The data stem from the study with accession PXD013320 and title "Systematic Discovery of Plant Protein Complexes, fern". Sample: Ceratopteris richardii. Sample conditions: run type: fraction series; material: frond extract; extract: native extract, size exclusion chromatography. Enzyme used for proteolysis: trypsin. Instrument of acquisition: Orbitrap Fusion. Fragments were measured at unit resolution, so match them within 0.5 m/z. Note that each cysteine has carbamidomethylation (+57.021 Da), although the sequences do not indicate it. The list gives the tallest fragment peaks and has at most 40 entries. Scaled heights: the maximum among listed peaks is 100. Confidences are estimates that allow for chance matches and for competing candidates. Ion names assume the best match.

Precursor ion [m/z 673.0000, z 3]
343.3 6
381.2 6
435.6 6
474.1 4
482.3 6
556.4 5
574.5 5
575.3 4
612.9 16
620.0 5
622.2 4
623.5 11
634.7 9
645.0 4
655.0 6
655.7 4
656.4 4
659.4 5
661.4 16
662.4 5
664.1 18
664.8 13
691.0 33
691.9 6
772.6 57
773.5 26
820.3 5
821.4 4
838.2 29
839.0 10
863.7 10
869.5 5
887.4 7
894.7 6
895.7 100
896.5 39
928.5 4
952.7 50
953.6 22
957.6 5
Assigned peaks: 556.4: y9 2+, 612.9: y10 2+ +I, 691.0: y12 2+ +GV, 772.6: y13 2+ +Y, 838.2: y14 2+ +M, 895.7: y15 2+ +D, 952.7: y16 2+ +N, 343.3: b3 +IND, 474.1: b4 +M, 869.5: y7-H2O
Candidates:
- INDMYGVISHWDTIQPK (prob. 99%)
PTMs: none; Molecular formula: C91H137N23O27S; Monoisotopic mass: 2015.9775 Da; Protein's organism: Ceratopteris richardii; Residues the ladder does not order: G6-V7, S9-K17